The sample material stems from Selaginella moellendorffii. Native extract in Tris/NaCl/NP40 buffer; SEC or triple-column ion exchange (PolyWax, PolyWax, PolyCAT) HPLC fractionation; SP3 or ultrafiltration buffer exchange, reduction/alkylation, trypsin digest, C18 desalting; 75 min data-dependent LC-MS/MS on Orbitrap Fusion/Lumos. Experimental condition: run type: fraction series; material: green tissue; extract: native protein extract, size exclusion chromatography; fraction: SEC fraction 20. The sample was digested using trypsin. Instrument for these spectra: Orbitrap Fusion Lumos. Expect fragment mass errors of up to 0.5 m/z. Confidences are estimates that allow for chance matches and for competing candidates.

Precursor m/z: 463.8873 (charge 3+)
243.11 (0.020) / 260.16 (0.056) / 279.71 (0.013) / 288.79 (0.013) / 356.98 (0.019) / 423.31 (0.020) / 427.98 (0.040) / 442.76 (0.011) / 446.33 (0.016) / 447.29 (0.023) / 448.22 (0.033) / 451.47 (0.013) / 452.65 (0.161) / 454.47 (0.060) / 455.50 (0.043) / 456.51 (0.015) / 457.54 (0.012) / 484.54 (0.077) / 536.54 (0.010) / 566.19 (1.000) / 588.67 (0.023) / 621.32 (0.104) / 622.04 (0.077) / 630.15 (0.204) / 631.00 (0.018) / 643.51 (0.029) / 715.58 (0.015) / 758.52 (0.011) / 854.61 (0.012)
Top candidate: MQYLYDESGKR, 99%
Mods: none
Formula: C60H92N16O20S
Calculated mass: 1388.6395 Da
Precursor mass error: +0.4 ppm
Explained intensity: 66%
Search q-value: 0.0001
Measured neutral mass: 1388.640 Da
Residues the ladder does not order: Y5-E7, S8-R11
Fragment annotation:
- y9++, 566.19
- y10++, 630.15
- y8++, 484.54
- b2, 260.16
- y7++, 427.98
- y4, 447.29
- b2-NH3, 243.11